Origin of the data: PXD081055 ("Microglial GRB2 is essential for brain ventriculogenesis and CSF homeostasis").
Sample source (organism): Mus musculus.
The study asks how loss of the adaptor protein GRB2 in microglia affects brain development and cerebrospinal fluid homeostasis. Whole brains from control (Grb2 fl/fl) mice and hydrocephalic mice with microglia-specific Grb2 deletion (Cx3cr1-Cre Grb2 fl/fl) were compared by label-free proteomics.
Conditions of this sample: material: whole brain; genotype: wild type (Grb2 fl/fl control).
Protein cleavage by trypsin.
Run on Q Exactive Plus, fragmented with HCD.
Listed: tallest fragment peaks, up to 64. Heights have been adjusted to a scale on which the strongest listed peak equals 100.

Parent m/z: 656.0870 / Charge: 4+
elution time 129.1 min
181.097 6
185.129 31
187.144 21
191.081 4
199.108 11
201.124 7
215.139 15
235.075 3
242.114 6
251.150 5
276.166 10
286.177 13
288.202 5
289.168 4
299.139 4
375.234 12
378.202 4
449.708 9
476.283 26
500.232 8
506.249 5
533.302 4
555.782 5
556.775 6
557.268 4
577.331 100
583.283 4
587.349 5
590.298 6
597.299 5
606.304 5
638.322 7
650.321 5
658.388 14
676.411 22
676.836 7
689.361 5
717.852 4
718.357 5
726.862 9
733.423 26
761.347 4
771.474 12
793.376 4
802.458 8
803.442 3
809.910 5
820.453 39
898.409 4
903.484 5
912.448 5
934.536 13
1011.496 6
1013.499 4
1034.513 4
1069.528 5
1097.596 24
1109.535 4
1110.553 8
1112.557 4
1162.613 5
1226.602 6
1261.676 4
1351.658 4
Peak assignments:
288.202	y2 +LR
375.234	y3 +S
476.283	y4 +T
577.331	y5 +T
289.168	y5^2
733.423	y7 +GV
820.453	y8 +S
1226.602	y12
1069.528	y20^2
185.129	b2 +LA
286.177	b3 +T
658.388	y6-18
903.484	y9-64
1162.613	y12-64
1261.676	y13-64
583.283	b11-18^2
689.361	b13-18^2
181.097	int TP-18
199.108	int TP
201.124	int VT
235.075	int M[Oxidation]S
251.150	int HL
Candidate: LATPTYGDLNHLVSATM[Oxidation]SGVTTSLR, probability 0.90
Mods: oxidation on M17
Elemental formula: C112H185N31O39S
Mass error: +0.8 ppm
Matched intensity: 53%
Backbone bonds with an ion: 10 of 24
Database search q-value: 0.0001
Protein match: Tubulin beta-3 chain (Tubb3, Q9ERD7)
Neutral mass: 2620.319 Da